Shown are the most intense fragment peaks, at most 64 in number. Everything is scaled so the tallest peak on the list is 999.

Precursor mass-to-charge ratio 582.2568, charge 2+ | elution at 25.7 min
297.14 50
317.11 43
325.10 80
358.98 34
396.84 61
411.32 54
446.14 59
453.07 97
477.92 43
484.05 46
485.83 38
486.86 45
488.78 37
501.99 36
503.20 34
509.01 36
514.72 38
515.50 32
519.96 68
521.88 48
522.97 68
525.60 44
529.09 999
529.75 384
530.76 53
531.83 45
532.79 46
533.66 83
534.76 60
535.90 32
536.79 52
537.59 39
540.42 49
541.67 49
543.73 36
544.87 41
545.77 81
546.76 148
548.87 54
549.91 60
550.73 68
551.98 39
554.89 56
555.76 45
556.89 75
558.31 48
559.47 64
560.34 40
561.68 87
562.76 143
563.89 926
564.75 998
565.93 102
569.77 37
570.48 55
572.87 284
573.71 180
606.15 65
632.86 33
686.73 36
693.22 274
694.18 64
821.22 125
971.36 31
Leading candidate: ENVQSC(cam)EAAR - 99%
Elemental formula: C44H74N16O19S | Monoisotopic mass: 1162.5037 Da | Precursor error: -4.0 ppm | Bonds covered: 5 of 9 | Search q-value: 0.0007 | Order taken from the database: E1-V3, A8-R10
Labelled peaks: 317.11 [y3+ +AAR], 446.14 [y4+ +E], 606.15 [y5+ +C(cam)], 693.22 [y6+ +S], 821.22 [y7+ +Q], 558.31 [b5+], 325.10 [b3-H2O+], 453.07 [b4-H2O+], 971.36 [b9-H2O+], 572.87 [parent-H2O++], 694.18 [y6+ M+1]

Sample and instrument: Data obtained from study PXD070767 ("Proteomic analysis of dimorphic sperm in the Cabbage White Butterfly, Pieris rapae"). Derived from Pieris rapae rapae. Sperm from ejaculatory duct separated by panning in PBS with protease inhibitor, pelleted; tryptic peptides on 50 cm PepMap C18, 240 min gradient, Orbitrap Fusion Lumos DDA positive mode, CID MS2; label-free quantification in Proteome Discoverer 2.4. The sample: health: wild-caught adult male. The protein sample was treated with trypsin for digestion. Mass spectrometer: Orbitrap Fusion Lumos. Fragmentation method: CID. Expect fragment mass errors of up to 0.5 m/z.